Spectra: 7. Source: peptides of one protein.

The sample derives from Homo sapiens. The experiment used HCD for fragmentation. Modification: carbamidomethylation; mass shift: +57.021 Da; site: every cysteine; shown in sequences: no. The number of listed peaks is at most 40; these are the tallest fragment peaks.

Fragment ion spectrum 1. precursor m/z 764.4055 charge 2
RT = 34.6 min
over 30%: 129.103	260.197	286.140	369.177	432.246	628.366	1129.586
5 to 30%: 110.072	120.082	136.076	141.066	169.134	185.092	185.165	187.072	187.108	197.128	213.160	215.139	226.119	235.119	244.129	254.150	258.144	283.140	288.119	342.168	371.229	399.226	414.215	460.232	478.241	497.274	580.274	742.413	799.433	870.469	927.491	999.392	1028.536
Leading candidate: ADVLTTGAGNPVGDKL [0.99]
Explained peaks: internal PV-CO 169.134; internal VL-CO 185.165; b2 187.072; internal PV 197.128; internal VL 213.160; internal LT 215.139; internal DK 244.129; internal PVG 254.150; a3 258.144; y2 260.197; b3 286.140; internal PVGD 369.177; a4 371.229; b4 399.226; y4 432.246; internal PVGDK 497.274; y6 628.366; y7 742.413; y8 799.433; y9 870.469; y10 927.491; y11 1028.536; y12 1129.586

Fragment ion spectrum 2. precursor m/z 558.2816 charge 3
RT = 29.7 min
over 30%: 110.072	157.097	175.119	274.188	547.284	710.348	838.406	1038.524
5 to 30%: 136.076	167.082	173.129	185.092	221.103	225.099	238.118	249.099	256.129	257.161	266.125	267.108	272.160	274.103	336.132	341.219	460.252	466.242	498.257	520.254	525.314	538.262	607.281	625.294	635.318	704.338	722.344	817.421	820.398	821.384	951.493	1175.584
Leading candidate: PSALEHSIQYSGEVR [0.99]
Explained peaks: Imm-H 110.072; Imm-Y 136.076; a2 157.097; b2-H2O 167.082; y1 175.119; b2 185.092; internal HS 225.099; b3-H2O 238.118; internal EH-H2O 249.099; b3 256.129; y2-NH3 257.161; internal EH 267.108; internal SAL 272.160; internal SGE 274.103; y2 274.188; y4 460.252; internal HSIQ 466.242; b5 498.257; y5 547.284; b6 635.318; b7-H2O 704.338; y6 710.348; b7 722.344; b8-H2O 817.421; y7-H2O 820.398; y7-NH3 821.384; y7 838.406; y8 951.493; y9 1038.524; y10 1175.584

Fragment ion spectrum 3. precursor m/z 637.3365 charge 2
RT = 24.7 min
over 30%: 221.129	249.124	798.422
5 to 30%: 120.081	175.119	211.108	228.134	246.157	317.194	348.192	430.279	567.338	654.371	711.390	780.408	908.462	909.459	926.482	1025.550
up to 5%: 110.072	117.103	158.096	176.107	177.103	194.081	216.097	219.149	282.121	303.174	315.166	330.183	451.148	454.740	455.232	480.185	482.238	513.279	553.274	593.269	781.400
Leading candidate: TFVQSGSHLAAR [0.99]
Explained peaks: Imm-H 110.072; Imm-F 120.081; y1 175.119; internal QS 216.097; a2 221.129; internal VQ 228.134; y2 246.157; b2 249.124; internal GSH 282.121; internal VQS 315.166; y3 317.194; b3-H2O 330.183; b3 348.192; y4 430.279; y9-H2O++ 454.740; y9-NH3++ 455.232; y10++ 513.279; y5 567.338; y6 654.371; y7 711.390; y8-H2O 780.408; y8-NH3 781.400; y8 798.422; y9-NH3 909.459; y9 926.482; y10 1025.550

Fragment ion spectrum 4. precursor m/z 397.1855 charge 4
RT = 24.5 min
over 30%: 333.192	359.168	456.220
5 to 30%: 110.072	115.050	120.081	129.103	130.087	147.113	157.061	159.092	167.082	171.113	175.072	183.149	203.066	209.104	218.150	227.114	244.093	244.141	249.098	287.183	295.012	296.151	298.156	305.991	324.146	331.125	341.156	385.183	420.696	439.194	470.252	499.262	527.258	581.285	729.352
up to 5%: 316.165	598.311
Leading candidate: SRDPASDQMQHWK [0.99]
Explained peaks: Imm-H 110.072; y1-H2O 129.103; y1-NH3 130.087; y1 147.113; Imm-W 159.092; internal SD-CO 175.072; internal SD 203.066; b2-NH3 227.114; internal DQ 244.093; b2 244.141; internal HW-CO 296.151; y2-NH3 316.165; internal HW 324.146; internal SDQ 331.125; y2 333.192; b3-H2O 341.156; b3 359.168; y6-NH3++ 420.696; b4-NH3 439.194; b4 456.220; y3 470.252; a5 499.262; b5 527.258; y4-NH3 581.285; y4 598.311; y5 729.352

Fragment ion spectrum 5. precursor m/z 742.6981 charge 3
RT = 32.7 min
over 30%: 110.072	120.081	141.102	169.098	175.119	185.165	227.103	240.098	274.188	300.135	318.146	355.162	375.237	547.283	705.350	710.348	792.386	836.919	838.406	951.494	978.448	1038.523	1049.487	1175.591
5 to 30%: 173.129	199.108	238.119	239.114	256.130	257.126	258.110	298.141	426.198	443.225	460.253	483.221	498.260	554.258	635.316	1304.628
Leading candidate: APEQQPSALEHSIQYSGEVR [0.99]
Explained peaks: Imm-H 110.072; a2 141.102; b2 169.098; y1 175.119; internal PE-CO 199.108; internal PE 227.103; internal PSA-H2O 238.119; internal EQ-H2O 240.098; internal PSA 256.130; internal QQ 257.126; internal EQ 258.110; y2 274.188; b3 298.141; internal PEQ 355.162; b4 426.198; y4-NH3 443.225; y4 460.253; internal PEQQ 483.221; internal PSALE 498.260; y5 547.283; b5 554.258; internal PSALEH 635.316; y6 710.348; y15++ 836.919; y7 838.406; y8 951.494; y9 1038.523; y10 1175.591; y11 1304.628

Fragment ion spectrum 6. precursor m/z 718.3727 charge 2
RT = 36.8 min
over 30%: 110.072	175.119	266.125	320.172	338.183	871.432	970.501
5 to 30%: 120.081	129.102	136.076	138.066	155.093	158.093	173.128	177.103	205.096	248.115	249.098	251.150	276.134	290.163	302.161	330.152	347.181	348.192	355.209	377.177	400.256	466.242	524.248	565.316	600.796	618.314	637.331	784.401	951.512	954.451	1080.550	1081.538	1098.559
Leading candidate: SLHQVSFLFSDR [0.99]
Explained peaks: Imm-H 110.072; Imm-F 120.081; y1-NH3 158.093; a2 173.128; y1 175.119; internal LH 251.150; internal HQ 266.125; b3-H2O 320.172; b3 338.183; internal SFL 348.192; y3 377.177; b4 466.242; y4 524.248; y10++ 618.314; y5 637.331; y6 784.401; y7 871.432; y8 970.501; y9-H2O 1080.550; y9-NH3 1081.538; y9 1098.559

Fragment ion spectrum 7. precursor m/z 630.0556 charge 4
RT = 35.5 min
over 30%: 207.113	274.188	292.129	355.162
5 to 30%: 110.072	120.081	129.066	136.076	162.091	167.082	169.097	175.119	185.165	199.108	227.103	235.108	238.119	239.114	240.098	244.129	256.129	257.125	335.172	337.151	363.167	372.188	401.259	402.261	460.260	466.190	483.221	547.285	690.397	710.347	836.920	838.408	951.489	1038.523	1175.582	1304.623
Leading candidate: SFGAPEQQPSALEHSIQYSGEVR [0.99]
Explained peaks: Imm-H 110.072; Imm-F 120.081; internal GA 129.066; Imm-Y 136.076; internal AP 169.097; y1 175.119; internal PE-CO 199.108; a2 207.113; internal PE 227.103; b2 235.108; internal PSA-H2O 238.119; internal PSA 256.129; internal QQ 257.125; y2 274.188; b3 292.129; a4 335.172; internal PEQ-H2O 337.151; internal PEQ 355.162; b4 363.167; internal PEQQ 483.221; y5 547.285; y6 710.347; y15++ 836.920; y7 838.408; y8 951.489; y9 1038.523; y10 1175.582; y11 1304.623

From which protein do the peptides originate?
Catalase (CAT, P04040).

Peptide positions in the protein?
SRDPASDQMQHWK (4-16), ADVLTTGAGNPVGDKL (24-39), SLHQVSFLFSDR (192-203), SFGAPEQQPSALEHSIQYSGEVR (408-430), APEQQPSALEHSIQYSGEVR (411-430), PSALEHSIQYSGEVR (416-430), TFVQSGSHLAAR (511-522).

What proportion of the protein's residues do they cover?
Coverage by residue: 76 of 527 (14%).